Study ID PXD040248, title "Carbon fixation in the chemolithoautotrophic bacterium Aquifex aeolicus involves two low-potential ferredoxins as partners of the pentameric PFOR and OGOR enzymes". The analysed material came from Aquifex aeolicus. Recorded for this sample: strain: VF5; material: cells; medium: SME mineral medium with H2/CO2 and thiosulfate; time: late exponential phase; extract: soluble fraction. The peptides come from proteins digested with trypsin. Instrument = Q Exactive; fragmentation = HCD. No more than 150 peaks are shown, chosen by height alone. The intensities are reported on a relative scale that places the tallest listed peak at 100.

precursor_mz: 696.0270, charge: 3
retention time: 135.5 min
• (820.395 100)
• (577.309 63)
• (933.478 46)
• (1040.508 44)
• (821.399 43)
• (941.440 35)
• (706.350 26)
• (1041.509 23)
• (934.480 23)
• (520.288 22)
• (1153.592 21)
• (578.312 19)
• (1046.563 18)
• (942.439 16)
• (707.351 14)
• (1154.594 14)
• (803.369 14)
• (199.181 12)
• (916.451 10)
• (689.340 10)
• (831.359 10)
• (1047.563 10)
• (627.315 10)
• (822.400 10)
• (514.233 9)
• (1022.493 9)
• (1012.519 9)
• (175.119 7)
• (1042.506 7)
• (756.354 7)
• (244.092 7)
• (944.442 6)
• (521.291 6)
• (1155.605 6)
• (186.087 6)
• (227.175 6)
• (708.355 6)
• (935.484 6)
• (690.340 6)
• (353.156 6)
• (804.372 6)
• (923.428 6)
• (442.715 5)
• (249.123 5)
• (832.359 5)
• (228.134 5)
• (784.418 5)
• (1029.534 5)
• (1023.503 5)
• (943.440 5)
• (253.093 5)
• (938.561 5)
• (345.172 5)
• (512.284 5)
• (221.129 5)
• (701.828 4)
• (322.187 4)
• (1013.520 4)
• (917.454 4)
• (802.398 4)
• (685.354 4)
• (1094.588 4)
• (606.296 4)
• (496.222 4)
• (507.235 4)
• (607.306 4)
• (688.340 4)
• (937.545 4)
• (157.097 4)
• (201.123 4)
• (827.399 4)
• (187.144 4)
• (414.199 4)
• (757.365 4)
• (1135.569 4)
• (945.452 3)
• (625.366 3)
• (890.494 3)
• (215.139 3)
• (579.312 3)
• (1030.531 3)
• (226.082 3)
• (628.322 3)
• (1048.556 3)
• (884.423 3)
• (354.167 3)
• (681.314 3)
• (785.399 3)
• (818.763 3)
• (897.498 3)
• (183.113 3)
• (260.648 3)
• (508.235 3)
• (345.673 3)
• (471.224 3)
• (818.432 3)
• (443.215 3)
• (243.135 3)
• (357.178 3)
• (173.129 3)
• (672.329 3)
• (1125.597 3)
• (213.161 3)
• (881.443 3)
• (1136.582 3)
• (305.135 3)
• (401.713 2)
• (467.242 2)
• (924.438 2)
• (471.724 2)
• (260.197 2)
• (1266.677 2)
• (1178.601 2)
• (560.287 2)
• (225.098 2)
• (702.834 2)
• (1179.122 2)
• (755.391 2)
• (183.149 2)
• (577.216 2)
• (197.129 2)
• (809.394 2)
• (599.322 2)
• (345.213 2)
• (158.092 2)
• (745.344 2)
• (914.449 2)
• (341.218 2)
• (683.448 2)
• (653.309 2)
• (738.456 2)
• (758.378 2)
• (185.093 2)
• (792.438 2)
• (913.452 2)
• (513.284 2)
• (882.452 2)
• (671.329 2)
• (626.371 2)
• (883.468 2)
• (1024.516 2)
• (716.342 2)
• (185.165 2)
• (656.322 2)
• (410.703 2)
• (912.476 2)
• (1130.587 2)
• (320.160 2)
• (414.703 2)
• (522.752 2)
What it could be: {"C[+39.9949]IKEIEAGGVLINEGPTFR": 0.70}
Fragment assignments: {"157.097": "int GV", "158.092": "y1-NH3", "175.119": "y1", "185.165": "int VL-CO", "186.087": "int AGG", "199.181": "int LI-CO", "213.161": "int VL", "215.139": "int EI-CO", "221.129": "int TF-CO", "226.082": "int NE-H2O", "227.175": "int LI", "228.134": "int IN", "243.135": "int EI", "244.092": "int NE", "249.123": "int TF", "260.648": "y4++", "322.187": "y2", "341.218": "int LIN", "357.178": "int INE", "410.703": "y7++", "414.199": "b7++", "414.703": "b7++ M+1", "442.715": "b8++", "443.215": "int EIEA", "467.242": "y8++", "471.224": "b9++", "471.724": "b9++ M+1", "496.222": "b4-H2O", "514.233": "b4", "520.288": "y4", "521.291": "y4 M+1", "560.287": "y5-NH3", "577.309": "y5", "578.312": "y5 M+1", "579.312": "y5 M+2", "599.322": "a5", "627.315": "b5", "628.322": "b5 M+1", "688.340": "y6-H2O", "706.350": "y6", "707.351": "y6 M+1", "708.355": "y6 M+2", "755.391": "b14++", "756.354": "b6", "803.369": "y7-NH3", "804.372": "y7-NH3 M+1", "820.395": "y7", "821.399": "y7 M+1", "822.400": "y7 M+2", "827.399": "b7", "884.423": "b8", "916.451": "y8-NH3", "917.454": "y8-NH3 M+1", "923.428": "b9-H2O", "924.438": "b9-H2O M+1", "933.478": "y8", "934.480": "y8 M+1", "935.484": "y8 M+2", "941.440": "b9", "942.439": "b9 M+1", "943.440": "b9 M+2", "1012.519": "a10", "1013.520": "a10 M+1", "1022.493": "b10-H2O", "1023.503": "b10-H2O M+1", "1029.534": "y9-NH3", "1030.531": "y9-NH3 M+1", "1040.508": "b10", "1041.509": "b10 M+1", "1042.506": "b10 M+2", "1046.563": "y9", "1047.563": "y9 M+1", "1125.597": "a11", "1153.592": "b11", "1154.594": "b11 M+1", "1155.605": "b11 M+2", "1266.677": "b12"}